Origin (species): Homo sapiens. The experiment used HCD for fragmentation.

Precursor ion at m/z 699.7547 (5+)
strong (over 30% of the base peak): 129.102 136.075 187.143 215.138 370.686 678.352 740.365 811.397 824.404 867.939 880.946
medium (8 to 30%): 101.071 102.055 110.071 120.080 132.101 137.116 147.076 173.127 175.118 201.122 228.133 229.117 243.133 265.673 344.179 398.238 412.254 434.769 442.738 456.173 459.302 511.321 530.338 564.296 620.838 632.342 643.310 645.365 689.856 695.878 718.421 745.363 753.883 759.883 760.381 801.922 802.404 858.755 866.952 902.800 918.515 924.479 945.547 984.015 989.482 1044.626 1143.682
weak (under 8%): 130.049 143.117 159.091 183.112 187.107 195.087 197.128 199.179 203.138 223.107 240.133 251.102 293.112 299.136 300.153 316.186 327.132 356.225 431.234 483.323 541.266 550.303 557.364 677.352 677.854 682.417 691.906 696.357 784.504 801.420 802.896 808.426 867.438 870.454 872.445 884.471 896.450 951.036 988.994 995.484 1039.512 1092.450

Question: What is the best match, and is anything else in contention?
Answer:
  AKGRRAEDGSVIDYELIDQDARDLYDAGVKR - 0.99

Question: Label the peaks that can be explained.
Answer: 175.118 (y1 +R) | 459.302 (y4 +GVK) | 530.338 (y5 +A) | 265.673 (y5(2+)) | 645.365 (y6 +D) | 808.426 (y7 +Y) | 632.342 (y11(2+)) | 689.856 (y12(2+) +D) | 753.883 (y13(2+) +Q) | 811.397 (y14(2+) +D) | 541.266 (y14(3+)) | 867.939 (y15(2+) +I) | 924.479 (y16(2+) +L) | 988.994 (y17(2+) +E) | 884.471 (b8) | 442.738 (b8(2+)) | 564.296 (b11(2+) +GSV) | 620.838 (b12(2+) +I) | 678.352 (b13(2+) +D) | 759.883 (b14(2+) +Y) | 824.404 (b15(2+) +E) | 880.946 (b16(2+) +L) | 858.755 (b23(3+)) | 896.450 (b24(3+) +L) | 745.363 (y13-NH3(2+)) | 183.112 (b2-NH3) | 240.133 (b3-NH3) | 120.080 (b3-H2O(2+)) | 867.438 (b8-NH3) | 187.107 (int SV) | 201.122 (int ID-CO) | 215.138 (int EL-CO) | 228.133 (int AGV) | 229.117 (int ID) | 243.133 (int EL) | 293.112 (int YE) | 356.225 (int AGVK) | 101.071 (imm. Q) | 102.055 (imm. E) | 136.075 (imm. Y) | 760.381 (b14(2+)+i)

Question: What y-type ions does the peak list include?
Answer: y1, y4, y5, y6, y7, y11, y12, y13, y14, y15, y16 and y17.

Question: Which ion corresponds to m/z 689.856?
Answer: The signal at m/z 689.856 corresponds to y12(2+), namely the last 12 residues (DARDLYDAGVKR), charge 2+.

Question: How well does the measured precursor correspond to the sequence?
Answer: m/z calculated: 699.7583. Resulting error: -5.1 ppm.

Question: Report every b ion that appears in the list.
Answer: b8, b11, b12, b13, b14, b15, b16, b23 and b24.